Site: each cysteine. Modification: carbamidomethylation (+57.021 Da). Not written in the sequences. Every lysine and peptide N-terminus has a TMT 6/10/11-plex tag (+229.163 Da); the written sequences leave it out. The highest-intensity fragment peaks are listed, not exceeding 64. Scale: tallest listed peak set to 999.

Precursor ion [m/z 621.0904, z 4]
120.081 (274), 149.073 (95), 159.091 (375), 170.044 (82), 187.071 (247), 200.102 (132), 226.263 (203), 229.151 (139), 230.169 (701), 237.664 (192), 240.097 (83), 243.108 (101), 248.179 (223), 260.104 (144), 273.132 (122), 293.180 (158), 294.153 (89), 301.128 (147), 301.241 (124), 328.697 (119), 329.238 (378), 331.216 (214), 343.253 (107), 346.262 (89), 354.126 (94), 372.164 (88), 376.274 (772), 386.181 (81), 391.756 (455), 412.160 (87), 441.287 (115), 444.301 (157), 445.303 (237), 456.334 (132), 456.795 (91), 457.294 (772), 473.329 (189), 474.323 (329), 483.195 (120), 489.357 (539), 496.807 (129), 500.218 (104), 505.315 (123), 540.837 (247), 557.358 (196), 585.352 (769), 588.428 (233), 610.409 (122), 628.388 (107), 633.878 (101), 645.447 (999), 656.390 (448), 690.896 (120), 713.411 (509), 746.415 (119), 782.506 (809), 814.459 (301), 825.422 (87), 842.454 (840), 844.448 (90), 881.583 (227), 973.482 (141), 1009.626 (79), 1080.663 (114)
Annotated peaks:
376.274  y1 +K
489.357  y2 +L
588.428  y3 +V
645.447  y4 +G
782.506  y5 +H
391.756  y5^2+
881.583  y6 +V
441.287  y6^2+
1009.626  y7 +Q
505.315  y7^2+
1080.663  y8 +A
540.837  y8^2+
633.878  y9^2+ +W
690.896  y10^2+ +N
329.238  b1 +V
457.294  b2 +Q
585.352  b3 +Q
656.390  b4 +A
713.411  b5 +G
842.454  b6 +E
973.482  b7 +M
496.807  y7-17^2+
746.415  y11-17^2+
825.422  b6-17
301.241  a1
557.358  a3
814.459  a6
187.071  int(GE)
200.102  int(QA)
243.108  int(QN)
260.104  int(MQ)
273.132  int(NW-28)
294.153  int(VHG)
301.128  int(NW)
372.164  int(NWA)
386.181  int(WAQ)
159.091  W immonium
230.169  intact tag
Top hit: VQQAGEMQNWAQVHGVLK 99%
PTMs: only the fixed ones; Chemical formula: C104[13C]8H179N29[15N]2O30S; Theoretical neutral mass: 2480.3364 Da; Error: -1.6 ppm; Bonds covered: 17 of 17; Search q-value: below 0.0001; Protein: Rhotekin (RTKN, Q9BST9); Position in protein: 318-335; Species: Homo sapiens; Order not shown by the fragments: none

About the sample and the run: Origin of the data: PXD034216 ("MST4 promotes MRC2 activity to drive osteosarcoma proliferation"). The origin of the sample is Homo sapiens. Protein digestion was performed with trypsin. Tandem mass spectra were obtained on Orbitrap Fusion by means of HCD fragmentation.